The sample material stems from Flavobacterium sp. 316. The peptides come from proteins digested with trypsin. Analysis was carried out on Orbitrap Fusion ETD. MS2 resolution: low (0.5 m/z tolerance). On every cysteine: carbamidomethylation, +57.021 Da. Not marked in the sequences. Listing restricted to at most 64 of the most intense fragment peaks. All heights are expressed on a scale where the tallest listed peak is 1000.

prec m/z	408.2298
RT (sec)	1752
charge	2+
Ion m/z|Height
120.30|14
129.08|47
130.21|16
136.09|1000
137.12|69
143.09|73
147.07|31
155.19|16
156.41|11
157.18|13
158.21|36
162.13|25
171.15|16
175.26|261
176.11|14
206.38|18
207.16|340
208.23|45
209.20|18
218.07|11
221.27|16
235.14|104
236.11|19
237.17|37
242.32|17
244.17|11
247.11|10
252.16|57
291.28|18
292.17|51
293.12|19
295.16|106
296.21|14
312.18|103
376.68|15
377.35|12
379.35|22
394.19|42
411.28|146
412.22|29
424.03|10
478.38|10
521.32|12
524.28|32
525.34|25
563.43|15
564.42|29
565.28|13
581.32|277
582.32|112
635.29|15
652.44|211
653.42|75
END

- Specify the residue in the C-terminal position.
  Arginine (R)

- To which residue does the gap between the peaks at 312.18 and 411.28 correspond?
  A gap of 99.10 fits valine (V), residue mass 99.07.

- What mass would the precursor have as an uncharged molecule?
  The calculation (m/z − 1.00728) × 2 returns 814.445 Da.

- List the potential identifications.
  YAGIVHR
Reliability: confident, 99%

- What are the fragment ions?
  158.21: y1-NH3 | 175.26: y1 | 207.16: a2 | 235.14: b2 | 292.17: b3 | 295.16: y2-NH3 | 312.18: y2 | 394.19: y3-NH3 | 411.28: y3 | 412.22: y3 isotope | 524.28: y4 | 564.42: y5-NH3 | 565.28: y5-NH3 isotope | 581.32: y5 | 582.32: y5 isotope | 652.44: y6 | 653.42: y6 isotope

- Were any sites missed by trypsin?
  Count: 0.

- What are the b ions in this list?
  b2 and b3.